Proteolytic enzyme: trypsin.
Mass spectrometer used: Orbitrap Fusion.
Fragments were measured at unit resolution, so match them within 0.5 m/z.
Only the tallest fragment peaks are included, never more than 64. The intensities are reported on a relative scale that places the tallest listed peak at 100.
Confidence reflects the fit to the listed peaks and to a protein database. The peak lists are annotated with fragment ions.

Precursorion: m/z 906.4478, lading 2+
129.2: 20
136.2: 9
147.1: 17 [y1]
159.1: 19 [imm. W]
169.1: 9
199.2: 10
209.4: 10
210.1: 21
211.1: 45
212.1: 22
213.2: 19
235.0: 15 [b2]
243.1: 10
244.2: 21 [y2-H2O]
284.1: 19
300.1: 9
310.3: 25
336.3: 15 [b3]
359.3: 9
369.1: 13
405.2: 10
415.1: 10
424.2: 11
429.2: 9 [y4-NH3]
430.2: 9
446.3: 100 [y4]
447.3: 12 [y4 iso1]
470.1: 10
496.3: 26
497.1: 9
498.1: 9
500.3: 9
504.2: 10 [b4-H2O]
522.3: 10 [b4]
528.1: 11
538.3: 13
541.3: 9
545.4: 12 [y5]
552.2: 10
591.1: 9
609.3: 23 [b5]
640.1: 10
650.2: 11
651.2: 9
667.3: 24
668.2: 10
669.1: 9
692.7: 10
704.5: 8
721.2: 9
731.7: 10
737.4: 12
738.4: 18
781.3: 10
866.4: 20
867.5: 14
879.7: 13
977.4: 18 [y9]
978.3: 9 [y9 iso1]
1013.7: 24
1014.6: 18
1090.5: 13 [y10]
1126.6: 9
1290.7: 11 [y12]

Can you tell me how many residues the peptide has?
It contains 16 residues.

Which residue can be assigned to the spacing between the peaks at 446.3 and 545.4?
Gap of 99.1 observed, consistent with residue mass 99.1 for valine (V).

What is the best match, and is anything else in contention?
{"YATWSIIMDSVVPSDK": "99%"}

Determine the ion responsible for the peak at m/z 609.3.
Ion b5 is the peak at m/z 609.3: the first 5 residues (YATWS), charge 1+.